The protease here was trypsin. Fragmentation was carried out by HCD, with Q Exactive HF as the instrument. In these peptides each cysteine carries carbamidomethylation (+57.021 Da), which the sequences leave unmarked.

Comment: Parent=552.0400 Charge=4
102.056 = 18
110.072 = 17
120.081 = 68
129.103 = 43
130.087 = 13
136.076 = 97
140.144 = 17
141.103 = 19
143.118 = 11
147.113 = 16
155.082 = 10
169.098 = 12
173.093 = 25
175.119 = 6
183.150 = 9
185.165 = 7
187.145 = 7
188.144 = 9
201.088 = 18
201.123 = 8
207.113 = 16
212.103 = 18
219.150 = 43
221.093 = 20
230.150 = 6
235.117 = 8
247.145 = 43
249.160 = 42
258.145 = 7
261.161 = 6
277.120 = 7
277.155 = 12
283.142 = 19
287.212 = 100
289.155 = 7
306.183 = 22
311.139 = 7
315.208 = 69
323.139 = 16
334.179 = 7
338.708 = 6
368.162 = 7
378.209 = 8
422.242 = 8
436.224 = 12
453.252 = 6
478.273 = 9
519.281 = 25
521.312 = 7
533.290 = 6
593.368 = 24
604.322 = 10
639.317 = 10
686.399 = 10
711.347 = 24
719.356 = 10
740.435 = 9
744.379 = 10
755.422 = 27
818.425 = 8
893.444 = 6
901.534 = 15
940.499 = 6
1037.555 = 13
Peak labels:
y1 147.113
y3 422.242
y4 521.312
y4 2+ 261.161
y6 755.422
y8 940.499
y9 1037.555
y9 2+ 519.281
b2 277.155
b3 378.209
y1-H2O 129.103
y1-NH3 130.087
y2-NH3 258.145
a2 249.160
int APN 283.142
imm(E) 102.056
imm(H) 110.072
imm(F) 120.081
imm(Y) 136.076
Best hit: IYTKDISFEAPNAPHVFQK - 0.90
Modified residues: none
Elemental formula: C103H153N25O29
Theoretical neutral mass: 2204.1266 Da
Share of listed intensity explained: 38%
Bonds covered: 8 of 18
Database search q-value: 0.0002
Precursor neutral mass: 2204.131 Da